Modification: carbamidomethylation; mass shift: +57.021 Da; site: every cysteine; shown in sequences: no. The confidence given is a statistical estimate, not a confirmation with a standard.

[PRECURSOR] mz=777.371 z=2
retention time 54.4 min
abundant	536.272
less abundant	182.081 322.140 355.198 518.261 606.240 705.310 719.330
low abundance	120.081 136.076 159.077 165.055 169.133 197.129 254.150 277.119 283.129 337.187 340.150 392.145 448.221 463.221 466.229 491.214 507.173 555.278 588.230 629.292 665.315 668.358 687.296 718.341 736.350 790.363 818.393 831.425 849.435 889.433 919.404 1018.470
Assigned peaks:
182.081: y1
283.129: y2
340.150: y3
536.272: y5
665.315: y6
736.350: y7
849.435: y8
491.214: b4
606.240: b5
705.310: b6
818.393: b7
889.433: b8
1018.470: b9
322.140: y3-H2O
518.261: y5-H2O
718.341: y7-H2O
831.425: y8-H2O
588.230: b5-H2O
687.296: b6-H2O
463.221: a4
159.077: GT internal
169.133: PV-CO internal
197.129: PV internal
254.150: PVG internal
277.119: FE internal
355.198: PVGT internal
392.145: DFE internal
507.173: DFED internal
120.081: F immonium
136.076: Y immonium
Putative peptide: VDFEDVIAEPVGTY, probability 99%
Calculated mass: 1552.7297 Da | Protein: Caveolin-3 (CAV3, P56539) | Position in protein: 39-52 | Order not shown by the fragments: V1-E4, P10-V11

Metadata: Sample species: Homo sapiens. These are HCD spectra.